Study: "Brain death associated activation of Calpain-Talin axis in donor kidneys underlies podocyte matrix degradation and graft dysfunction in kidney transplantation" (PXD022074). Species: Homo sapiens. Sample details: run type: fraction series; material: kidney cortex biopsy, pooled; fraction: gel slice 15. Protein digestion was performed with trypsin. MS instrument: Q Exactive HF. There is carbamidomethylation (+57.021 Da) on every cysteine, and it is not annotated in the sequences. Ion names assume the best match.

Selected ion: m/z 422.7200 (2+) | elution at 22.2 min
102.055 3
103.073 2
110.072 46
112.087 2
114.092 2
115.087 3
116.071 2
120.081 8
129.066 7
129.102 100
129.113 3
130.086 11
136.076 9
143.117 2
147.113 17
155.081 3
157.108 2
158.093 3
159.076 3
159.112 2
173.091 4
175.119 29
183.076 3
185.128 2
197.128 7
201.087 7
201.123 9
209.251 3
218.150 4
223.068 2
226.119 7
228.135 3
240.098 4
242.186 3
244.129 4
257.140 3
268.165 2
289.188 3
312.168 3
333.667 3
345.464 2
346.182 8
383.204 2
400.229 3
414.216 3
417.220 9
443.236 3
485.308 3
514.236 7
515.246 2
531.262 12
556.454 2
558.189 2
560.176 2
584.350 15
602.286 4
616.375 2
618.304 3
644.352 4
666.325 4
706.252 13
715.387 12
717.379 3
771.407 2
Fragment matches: 175.12 -> y1; 346.18 -> y3; 417.22 -> y4; 531.26 -> y5; 644.35 -> y6; 715.39 -> y7; 201.09 -> b2; 157.11 -> y1-H2O; 158.09 -> y1-NH3; 514.24 -> y5-NH3; 183.08 -> b2-H2O; 102.06 -> a1; 173.09 -> a2; 112.09 -> imm. R-NH3; 129.11 -> imm. R
Possible sequences:
* EALNAGNR - 0.90
Calculated mass: 843.4199 Da
Intensity explained: 24%
Backbone bonds with an ion: 6 of 7
Organism: Homo sapiens
Measured neutral mass: 843.425 Da